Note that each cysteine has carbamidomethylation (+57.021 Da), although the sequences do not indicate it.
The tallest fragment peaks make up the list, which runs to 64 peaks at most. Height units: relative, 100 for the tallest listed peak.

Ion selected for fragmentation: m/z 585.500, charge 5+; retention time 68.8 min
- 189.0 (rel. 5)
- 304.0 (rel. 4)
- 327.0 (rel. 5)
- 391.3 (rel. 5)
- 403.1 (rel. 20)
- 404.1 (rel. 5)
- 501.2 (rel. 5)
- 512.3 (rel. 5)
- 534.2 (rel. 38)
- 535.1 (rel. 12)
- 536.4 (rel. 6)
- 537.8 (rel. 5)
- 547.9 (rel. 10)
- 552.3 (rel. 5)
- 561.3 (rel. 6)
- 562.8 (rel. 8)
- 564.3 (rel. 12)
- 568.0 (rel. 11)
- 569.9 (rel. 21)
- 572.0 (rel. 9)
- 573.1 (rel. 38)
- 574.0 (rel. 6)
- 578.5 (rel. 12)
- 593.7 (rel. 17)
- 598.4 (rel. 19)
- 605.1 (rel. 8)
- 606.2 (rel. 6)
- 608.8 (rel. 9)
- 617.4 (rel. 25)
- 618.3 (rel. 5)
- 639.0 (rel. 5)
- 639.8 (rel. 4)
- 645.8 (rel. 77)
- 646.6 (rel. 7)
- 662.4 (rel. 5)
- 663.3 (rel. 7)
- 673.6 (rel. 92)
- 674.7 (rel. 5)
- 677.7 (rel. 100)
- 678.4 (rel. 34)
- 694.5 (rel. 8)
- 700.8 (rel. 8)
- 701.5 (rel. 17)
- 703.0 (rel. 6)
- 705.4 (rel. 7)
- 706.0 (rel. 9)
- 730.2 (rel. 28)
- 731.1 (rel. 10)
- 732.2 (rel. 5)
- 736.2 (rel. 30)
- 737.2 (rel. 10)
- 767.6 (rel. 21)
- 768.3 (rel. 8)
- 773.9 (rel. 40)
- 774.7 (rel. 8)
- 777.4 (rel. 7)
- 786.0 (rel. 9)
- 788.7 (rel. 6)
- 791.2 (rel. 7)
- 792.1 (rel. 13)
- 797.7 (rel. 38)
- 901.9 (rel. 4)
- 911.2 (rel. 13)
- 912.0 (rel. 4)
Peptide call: DTQLHLDDALRGQEDLKEQLAMVER (99%)
Modified residues: none
Elemental formula: C122H203N37O44S
Theoretical neutral mass: 2922.4505 Da
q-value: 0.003
Observed mass: 2922.464 Da
Order not fixed by the main ion series: D1-D15, K17-Q19, E24-R25
Annotated peaks:
773.9 b20+++
534.2 y4
797.7 b21+++
736.2 b19+++
403.1 y3
701.5 y6-NH3 or y18+++
911.2 b16++
535.1 y4 13C
608.8 y10++
786.0 y13-H2O++
189.0 a2
404.1 y3 13C
304.0 y2

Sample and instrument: Digestion protease: trypsin. Ions fragmented via CID. Low-resolution MS/MS; allow 0.5 m/z on fragment masses.